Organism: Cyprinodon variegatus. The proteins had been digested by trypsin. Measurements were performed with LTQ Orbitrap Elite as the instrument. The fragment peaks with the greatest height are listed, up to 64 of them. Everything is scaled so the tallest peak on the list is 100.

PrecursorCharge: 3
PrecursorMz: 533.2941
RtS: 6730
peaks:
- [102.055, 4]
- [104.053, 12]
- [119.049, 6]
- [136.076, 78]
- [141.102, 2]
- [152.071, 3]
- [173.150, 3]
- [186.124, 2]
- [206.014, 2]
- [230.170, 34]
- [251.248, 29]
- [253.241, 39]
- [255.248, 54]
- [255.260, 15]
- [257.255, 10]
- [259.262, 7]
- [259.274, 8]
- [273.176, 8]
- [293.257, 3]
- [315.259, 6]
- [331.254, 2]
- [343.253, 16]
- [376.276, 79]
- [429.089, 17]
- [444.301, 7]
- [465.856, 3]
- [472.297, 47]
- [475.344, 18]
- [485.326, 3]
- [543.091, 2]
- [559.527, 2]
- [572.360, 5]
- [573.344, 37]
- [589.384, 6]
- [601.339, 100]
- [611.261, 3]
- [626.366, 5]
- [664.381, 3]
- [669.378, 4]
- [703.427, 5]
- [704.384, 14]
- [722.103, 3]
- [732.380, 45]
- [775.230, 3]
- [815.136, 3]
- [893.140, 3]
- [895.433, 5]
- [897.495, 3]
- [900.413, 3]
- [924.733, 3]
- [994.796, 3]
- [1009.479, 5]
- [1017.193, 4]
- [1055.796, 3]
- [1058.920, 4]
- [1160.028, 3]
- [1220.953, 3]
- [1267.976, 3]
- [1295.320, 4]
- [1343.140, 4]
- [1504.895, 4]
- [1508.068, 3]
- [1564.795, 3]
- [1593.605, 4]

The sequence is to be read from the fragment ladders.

The precursor is at m/z 533.2941, its charge is 3+, and its neutral mass is 1596.860 Da.

y ladder, read from the C-terminal end, beginning with water plus a proton (19.018):
y1 376.276: +357.258 = K(+229.16)
y2 475.344: +99.068 = V
y3 589.384: +114.040 = N
y4 703.427: +114.043 = N
How far from the last y ion to MH+? 894.44 = a gap (residues unknown)

Here is the b series, read from the N-terminus and starting from a proton (1.007):
b1 343.253: +342.246 = L/I with the terminal +229.16
b2 472.297: +129.044 = E
b3 601.339: +129.042 = E
b4 732.380: +131.041 = M
b5 895.433: +163.053 = Y
b6 1009.479: +114.046 = N
Delta (MH+ - H2O - last b): 570.38 = a gap (residues unknown)

The matched peptide reads [+229.1629]-LEEMYNNVK[+229.1629] and has a calculated mass of 1596.859 Da. The masses do not tell L from I, so that choice is not read from the ladders.

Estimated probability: 99%
Explained peaks:
immonium E 102.055
immonium M 104.053
immonium Y 136.076
tag ion 230.170
a1 315.259
b1 343.253
y1 376.276
a2 444.301
b2 472.297
y2 475.344
y3-NH3 572.360
a3 573.344
y3 589.384
b3 601.339
y4 703.427
a4 704.384
b4 732.380
b5 895.433
b6 1009.479